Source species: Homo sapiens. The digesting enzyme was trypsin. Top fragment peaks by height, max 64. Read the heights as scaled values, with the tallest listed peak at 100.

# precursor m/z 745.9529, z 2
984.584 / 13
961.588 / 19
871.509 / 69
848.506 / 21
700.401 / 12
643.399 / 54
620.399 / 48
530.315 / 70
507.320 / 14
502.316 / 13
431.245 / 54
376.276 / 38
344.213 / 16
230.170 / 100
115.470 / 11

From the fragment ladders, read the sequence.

Precursor (2+) at m/z 745.9529: neutral mass 1489.891 Da.

y series | from C-terminus | start H2O + H+ (19.018):
y1 376.276: +357.258 = K(+229.16)
y2 507.320: +131.044 = M
y3 620.399: +113.079 = L/I
y5 848.506: +228.107 = a gap that fits D + L/I, or E + V, or M + P (order open)
y6 961.588: +113.082 = L/I
Gap from the last y ion to MH+: 529.31 = unidentified residues

For the b series, read from the N-terminus and start from a proton (1.007):
b1 344.213: +343.206 = N with the terminal +229.16
b2 431.245: +87.032 = S
b3 530.315: +99.070 = V
b4 643.399: +113.084 = L/I
b6 871.509: +228.110 = a gap that fits D + L/I, or E + V, or M + P (order open)
b7 984.584: +113.075 = L/I
(MH+ - H2O) less the final b ion: 488.30 = a gap that fits K(+229.16) + M (order open)

Result: [TMT6plex]-NSVL[228.110 Da]LMK[TMT6plex], incomplete where a mass is shown. Each L may be isoleucine.

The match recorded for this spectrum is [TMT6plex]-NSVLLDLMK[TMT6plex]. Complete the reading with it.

The gap of 228.110 is LD, calculated 228.111.
Total: 1489.894 Da calculated, 1489.891 Da from the precursor.

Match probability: 0.99
Labelled peaks: 230.170 -> tag ion | 344.213 -> b1 | 376.276 -> y1 | 431.245 -> b2 | 502.316 -> a3 | 507.320 -> y2 | 530.315 -> b3 | 620.399 -> y3 | 643.399 -> b4 | 848.506 -> y5 | 871.509 -> b6 | 961.588 -> y6 | 984.584 -> b7